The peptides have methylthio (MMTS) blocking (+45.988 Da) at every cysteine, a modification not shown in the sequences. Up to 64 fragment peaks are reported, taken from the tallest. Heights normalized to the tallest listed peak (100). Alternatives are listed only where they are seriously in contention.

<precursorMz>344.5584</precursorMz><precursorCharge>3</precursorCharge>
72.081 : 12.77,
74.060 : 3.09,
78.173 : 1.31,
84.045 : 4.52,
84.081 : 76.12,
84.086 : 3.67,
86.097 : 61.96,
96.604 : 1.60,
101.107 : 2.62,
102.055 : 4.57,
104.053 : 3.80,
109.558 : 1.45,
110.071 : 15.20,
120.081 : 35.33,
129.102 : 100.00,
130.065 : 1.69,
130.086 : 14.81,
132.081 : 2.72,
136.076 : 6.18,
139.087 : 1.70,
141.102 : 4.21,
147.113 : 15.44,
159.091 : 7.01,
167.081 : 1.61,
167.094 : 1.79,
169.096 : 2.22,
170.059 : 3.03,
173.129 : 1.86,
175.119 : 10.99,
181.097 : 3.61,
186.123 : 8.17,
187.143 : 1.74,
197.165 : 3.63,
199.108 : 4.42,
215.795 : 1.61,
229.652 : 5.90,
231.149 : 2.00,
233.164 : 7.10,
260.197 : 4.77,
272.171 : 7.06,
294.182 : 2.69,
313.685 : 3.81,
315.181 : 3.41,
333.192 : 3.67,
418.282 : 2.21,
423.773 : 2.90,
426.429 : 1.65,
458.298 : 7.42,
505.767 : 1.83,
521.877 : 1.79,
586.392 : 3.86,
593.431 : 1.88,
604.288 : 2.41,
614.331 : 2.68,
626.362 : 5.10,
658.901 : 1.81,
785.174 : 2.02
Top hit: GKFIKPTLK [99%]
Error: -0.5 ppm | Share of listed intensity explained: 70% | Backbone bonds with an ion: 6 of 8 | Neutral mass: 1030.653 Da
Peak identities: [(147.11, "y1"), (74.06, "y1^2"), (260.20, "y2"), (458.30, "y4"), (229.65, "y4^2"), (586.39, "y5"), (423.77, "y7^2"), (186.12, "b2"), (333.19, "b3"), (129.10, "y1-H2O"), (130.09, "y1-NH3"), (169.10, "b2-NH3"), (315.18, "b3-H2O"), (84.08, "immonium K-NH3"), (86.10, "immonium L/I"), (101.11, "immonium K"), (120.08, "immonium F")]

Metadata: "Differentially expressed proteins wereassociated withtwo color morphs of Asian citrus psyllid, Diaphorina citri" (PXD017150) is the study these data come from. Species sampled: Diaphorina citri. Whole psyllids cryoground, TCA/acetone precipitation, urea/TEAB resuspension, DTT reduction, MMTS alkylation, trypsin digestion, MCX SPE cleanup; LC-MS/MS on a Q Exactive. Proteins were digested with trypsin. What were the spectra measured on? Q Exactive.